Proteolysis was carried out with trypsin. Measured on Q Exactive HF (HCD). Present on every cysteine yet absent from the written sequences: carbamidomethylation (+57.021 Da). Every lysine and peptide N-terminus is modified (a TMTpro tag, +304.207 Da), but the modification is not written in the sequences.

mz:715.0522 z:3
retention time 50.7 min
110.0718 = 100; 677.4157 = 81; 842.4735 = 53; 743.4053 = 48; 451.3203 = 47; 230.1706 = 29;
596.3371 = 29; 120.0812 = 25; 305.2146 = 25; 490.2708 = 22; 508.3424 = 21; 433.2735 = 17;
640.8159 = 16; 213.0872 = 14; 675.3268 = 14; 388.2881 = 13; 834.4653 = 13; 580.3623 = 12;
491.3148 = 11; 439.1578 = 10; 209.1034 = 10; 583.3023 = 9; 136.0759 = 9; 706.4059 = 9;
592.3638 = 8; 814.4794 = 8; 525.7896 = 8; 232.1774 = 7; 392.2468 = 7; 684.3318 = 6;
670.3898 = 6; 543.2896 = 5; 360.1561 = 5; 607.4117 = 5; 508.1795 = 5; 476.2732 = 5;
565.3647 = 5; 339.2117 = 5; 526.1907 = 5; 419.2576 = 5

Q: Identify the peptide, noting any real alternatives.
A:
  QYFVHADDSVPEK (99%)

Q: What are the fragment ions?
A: 451.3203 (y1), 580.3623 (y2), 677.4157 (y3), 339.2117 (y3^2), 433.2735 (b1), 596.3371 (b2), 743.4053 (b3), 842.4735 (b4), 490.2708 (b5^2), 525.7896 (b6^2), 583.3023 (b7^2), 640.8159 (b8^2), 684.3318 (b9^2), 675.3268 (b9-H2O^2), 814.4794 (a4), 209.1034 (internal-HA), 439.1578 (internal-HADD), 110.0718 (Imm-H), 120.0812 (Imm-F), 136.0759 (Imm-Y), 305.2146 (whole tag)

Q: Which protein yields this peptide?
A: ATP-dependent 6-phosphofructokinase 7 (PFK7, Q9C5J7), residues 51 to 63.

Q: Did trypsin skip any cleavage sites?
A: No, none.

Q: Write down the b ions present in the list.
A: b1, b2, b3, b4, b5, b6, b7, b8 and b9.

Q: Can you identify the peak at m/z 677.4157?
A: m/z 677.4157: y3, the last 3 residues (PEK), charge 1+.